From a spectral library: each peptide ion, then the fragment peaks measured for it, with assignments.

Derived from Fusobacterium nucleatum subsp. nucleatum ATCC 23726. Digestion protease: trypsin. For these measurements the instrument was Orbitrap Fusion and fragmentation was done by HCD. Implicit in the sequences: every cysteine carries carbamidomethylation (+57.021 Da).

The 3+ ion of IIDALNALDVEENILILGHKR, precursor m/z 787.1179
'199.181': 999 = a2
'836.549': 670 = y7
'610.380': 654 = y5
'1321.761': 625 = y11
'300.156': 590 = int IDA
'654.432': 554
'342.203': 499 = b3
'497.296': 480 = y4
'723.465': 470 = y6
'1535.856': 444 = y13
'1192.717': 425 = y10
'1296.734': 386
'1063.676': 365 = y9
'173.454': 354
'175.119': 339 = y1
'227.176': 337 = b2
'1420.831': 305 = y12
'413.241': 289 = b4
'299.172': 289 = int ALN
'414.200': 277 = int DALN
'994.568': 271
'485.237': 262
'1295.730': 259
'993.564': 247
'228.135': 231 = int LN
'229.119': 226 = int ID
'949.632': 200 = y8
'165.103': 192
'1194.690': 184
'498.340': 171
'506.263': 170
'276.135': 167
'1648.945': 166 = y14
'187.072': 153 = int DA
'918.018': 152
'186.088': 151 = int NA
'765.455': 144
'272.173': 140
'767.517': 135
'290.151': 130
Conf.: 99%

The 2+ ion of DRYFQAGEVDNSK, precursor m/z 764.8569
'967.428': 999 = b8
'1181.524': 896 = b10
'234.145': 612 = y2
'129.102': 422 = y1-H2O
'348.188': 422 = y3
'147.113': 390 = y1
'1066.496': 367 = b9
'710.327': 324 = b5
'463.216': 310 = y4
'756.346': 266 = p-NH3²⁺
'255.109': 254 = b2-NH3
'1295.567': 247 = b11
'781.364': 220 = b6
'130.086': 218 = y1-NH3
'216.134': 215 = y2-H2O
'939.433': 210 = a8
'331.162': 202 = y3-NH3
'838.386': 200 = b7
'1038.500': 186 = a9
'418.172': 159 = b3-NH3
'753.369': 159 = a6
'582.267': 156 = b4
'446.189': 155 = y4-NH3
'272.136': 143 = b2
'707.342': 139 = y12²⁺
'562.284': 135 = y5
'1354.608': 129 = a12
'748.348': 120 = y7
'819.386': 108 = y8
'136.076': 106 = imm. Y
'1109.539': 105
'1382.594': 101 = b12
'230.077': 100 = int DN
'747.339': 93
'1083.520': 89
'187.071': 89 = int GE
'428.178': 85
'852.401': 84
'258.109': 83 = int AGE
'202.083': 80 = int NS
Conf.: 99%

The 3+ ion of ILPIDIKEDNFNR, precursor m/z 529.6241
'794.345': 999 = y6
'326.172': 936 = int PID
'199.181': 847 = a2
'183.149': 842 = int LP-CO
'922.440': 764 = y7
'201.124': 546 = int ID-CO
'550.275': 526 = y4
'1150.550': 479 = y9
'461.724': 447 = y7²⁺
'665.302': 414 = y5
'1035.524': 304 = y8
'575.780': 293 = y9²⁺
'632.321': 253 = y10²⁺
'143.118': 242
'211.144': 240 = int LP
'518.266': 236 = y8²⁺
'175.119': 235 = y1
'227.176': 216 = b2
'829.481': 215
'598.405': 209
'680.848': 203 = y11²⁺
'136.076': 196
'416.176': 174
'229.119': 173 = int ID
'411.261': 169
'147.113': 167
'200.140': 165
'673.390': 155
'436.231': 125 = y3
'454.234': 115 = y11³⁺
'374.241': 102
'185.165': 97
'905.414': 97 = y7-NH3
'439.256': 95 = int LPID
'776.335': 95 = y6-H2O
'453.211': 93 = y7-NH3²⁺
'183.113': 92
'215.139': 91
'286.140': 89
'335.193': 83
Conf.: 99%

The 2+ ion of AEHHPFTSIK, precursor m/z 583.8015
'692.399': 999 = y6
'338.147': 816 = b3
'110.071': 722 = imm. H
'147.113': 573 = y1
'741.379': 550
'129.102': 534 = y1-H2O
'475.206': 490 = b4
'447.211': 484 = a4
'130.086': 395 = y1-NH3
'275.126': 324 = int HH
'320.136': 317 = b3-H2O
'811.448': 259 = y7-H2O
'226.082': 254
'297.120': 233
'448.277': 226 = y4
'425.204': 221
'854.463': 216
'415.198': 203
'258.099': 197
'244.093': 193
'247.131': 192 = int HH-CO
'829.458': 185 = y7
'346.174': 181
'925.500': 167
'483.762': 167 = y8²⁺
'347.230': 165 = y3
'315.130': 159
'889.396': 157 = b8-H2O
'433.209': 156 = int PFTS
'595.346': 152 = y5
'654.347': 140
'235.119': 132 = int HP
'364.178': 129
'528.283': 127
'269.125': 120
'595.274': 113
'260.197': 111 = y2
'445.203': 108 = b8-H2O²⁺
'173.092': 104 = a2
'262.140': 101
Conf.: 99%